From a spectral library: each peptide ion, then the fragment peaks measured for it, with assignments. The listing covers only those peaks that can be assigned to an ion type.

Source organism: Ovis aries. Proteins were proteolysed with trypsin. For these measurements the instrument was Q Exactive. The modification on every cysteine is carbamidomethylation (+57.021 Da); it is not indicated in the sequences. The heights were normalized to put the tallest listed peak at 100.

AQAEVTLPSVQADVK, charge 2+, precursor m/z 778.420
129.103 = 13 [y1-18]
147.113 = 10 [y1]
183.077 = 16 [b2-17]
200.103 = 40 [b2]
271.140 = 16 [b3]
300.153 = 8 [AEV internal]
400.182 = 11 [b4]
412.222 = 9 [PSVQ internal]
432.247 = 9 [y4]
560.303 = 9 [y5]
598.284 = 30 [PSVQAD internal]
843.457 = 100 [y8]
956.549 = 11 [y9]
1057.589 = 31 [y10]
Chance of being right: 0.99